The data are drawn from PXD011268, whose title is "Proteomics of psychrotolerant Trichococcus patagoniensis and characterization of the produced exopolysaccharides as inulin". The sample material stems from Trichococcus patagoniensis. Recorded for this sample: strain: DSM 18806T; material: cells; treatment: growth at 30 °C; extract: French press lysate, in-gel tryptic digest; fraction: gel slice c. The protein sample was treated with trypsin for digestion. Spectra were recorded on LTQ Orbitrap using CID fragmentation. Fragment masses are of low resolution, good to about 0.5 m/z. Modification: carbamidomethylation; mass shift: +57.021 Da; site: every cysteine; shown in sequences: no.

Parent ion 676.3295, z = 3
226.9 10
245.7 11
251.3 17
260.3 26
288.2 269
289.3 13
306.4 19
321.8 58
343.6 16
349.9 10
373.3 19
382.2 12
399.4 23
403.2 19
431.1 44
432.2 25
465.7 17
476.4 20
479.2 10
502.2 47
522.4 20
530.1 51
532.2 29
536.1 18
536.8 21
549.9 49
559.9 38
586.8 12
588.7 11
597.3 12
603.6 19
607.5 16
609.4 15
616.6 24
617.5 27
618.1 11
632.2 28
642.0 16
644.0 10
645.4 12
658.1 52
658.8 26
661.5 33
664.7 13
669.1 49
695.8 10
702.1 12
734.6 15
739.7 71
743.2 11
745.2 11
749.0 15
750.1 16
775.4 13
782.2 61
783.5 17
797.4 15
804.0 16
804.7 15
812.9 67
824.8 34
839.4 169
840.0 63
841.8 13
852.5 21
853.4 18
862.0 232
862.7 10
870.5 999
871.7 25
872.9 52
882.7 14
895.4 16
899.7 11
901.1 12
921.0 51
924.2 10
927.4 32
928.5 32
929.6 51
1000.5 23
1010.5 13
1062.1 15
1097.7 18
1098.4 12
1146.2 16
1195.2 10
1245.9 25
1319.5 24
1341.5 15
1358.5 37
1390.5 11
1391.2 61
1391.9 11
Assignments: 288.2 [y2 +LR] | 669.1 [y5 +HED] | 782.2 [y6 +L] | 1000.5 [y8 +AF] | 839.4 [y14^2] | 559.9 [y14^3] | 921.0 [y15^2 +Y] | 1358.5 [b11] | 812.9 [b13^2 +HE] | 870.5 [b14^2 +D]
Ranking: {"WYAEKDYAAFLHEDLR": "very high"}
Intensity explained: 46%
Bond coverage: 7 of 15
Protein match: Small ribosomal subunit protein uS3 (rpsC, A0A2T5IP89)
Protein positions: 22-37
Species: Trichococcus patagoniensis
Neutral mass: 2025.967 Da
Stretches of unproven order: A3-A8, A9-F10, H12-E13, L15-R16